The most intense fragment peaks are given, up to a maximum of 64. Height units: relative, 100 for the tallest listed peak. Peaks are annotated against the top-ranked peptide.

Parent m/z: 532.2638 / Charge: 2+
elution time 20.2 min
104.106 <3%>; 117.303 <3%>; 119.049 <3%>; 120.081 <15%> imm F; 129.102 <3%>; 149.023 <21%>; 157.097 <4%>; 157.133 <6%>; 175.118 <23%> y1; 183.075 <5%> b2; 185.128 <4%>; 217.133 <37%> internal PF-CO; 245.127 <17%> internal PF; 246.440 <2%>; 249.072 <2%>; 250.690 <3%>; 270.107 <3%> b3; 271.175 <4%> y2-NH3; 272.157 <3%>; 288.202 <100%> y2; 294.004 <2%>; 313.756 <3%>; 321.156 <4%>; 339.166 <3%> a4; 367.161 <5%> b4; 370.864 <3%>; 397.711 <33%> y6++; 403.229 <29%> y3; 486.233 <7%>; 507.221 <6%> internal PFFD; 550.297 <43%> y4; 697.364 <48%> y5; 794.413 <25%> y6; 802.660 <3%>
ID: (pyro)-QASPFFDLR
Certainty: 99%
Close rivals: none
Mods: cyclisation to pyroglutamate on the N-terminus; Error: -0.4 ppm; Share of listed intensity explained: 83%; Bond coverage: 7 of 8; Taxon: Dictyostelium discoideum; Neutral mass: 1062.513 Da; Residues whose order the peaks leave open: Q1-A2

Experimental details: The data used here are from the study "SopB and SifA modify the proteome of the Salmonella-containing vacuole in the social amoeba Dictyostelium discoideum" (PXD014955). The study covers Dictyostelium discoideum and Salmonella enterica subsp. enterica serovar Typhimurium str. 14028S. Recorded for this sample: fraction: gel slice 3. Enzyme used for proteolysis: trypsin. The mass spectrometer used was Q Exactive, with HCD as the fragmentation method.